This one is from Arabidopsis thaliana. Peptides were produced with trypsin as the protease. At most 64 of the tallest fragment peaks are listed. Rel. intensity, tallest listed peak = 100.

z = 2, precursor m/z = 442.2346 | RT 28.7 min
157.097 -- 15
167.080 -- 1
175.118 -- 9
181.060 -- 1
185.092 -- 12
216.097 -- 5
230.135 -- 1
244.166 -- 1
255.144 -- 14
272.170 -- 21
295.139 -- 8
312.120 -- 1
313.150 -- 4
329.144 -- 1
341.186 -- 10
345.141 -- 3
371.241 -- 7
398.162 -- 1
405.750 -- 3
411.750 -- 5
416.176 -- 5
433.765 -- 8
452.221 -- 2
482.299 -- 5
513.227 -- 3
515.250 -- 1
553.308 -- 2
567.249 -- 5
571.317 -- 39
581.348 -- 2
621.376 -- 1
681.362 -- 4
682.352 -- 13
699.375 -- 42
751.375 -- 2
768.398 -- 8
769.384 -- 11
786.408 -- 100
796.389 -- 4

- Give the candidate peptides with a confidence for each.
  {"PSQEAVPR": 0.99}

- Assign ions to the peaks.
  786.408 = y7; 699.375 = y6; 571.317 = y5; 272.170 = y2; 157.097 = a2; 255.144 = y2-NH3; 682.352 = y6-NH3; 185.092 = b2; 769.384 = y7-NH3; 341.186 = y6-H2O++; 175.118 = y1; 768.398 = y7-H2O; 295.139 = b3-H2O; 371.241 = y3; 216.097 = int. SQ; 416.176 = int. SQEA; 681.362 = y6-H2O; 313.150 = b3; 513.227 = b5; 345.141 = int. SQE; 553.308 = y5-H2O; 329.144 = int. QEA; 167.080 = b2-H2O

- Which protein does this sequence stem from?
  Sucrose nonfermenting 4-like protein (SNF4, Q944A6), residues 133 to 140; number of other genes with the same peptide: 2.

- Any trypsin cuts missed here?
  No, none.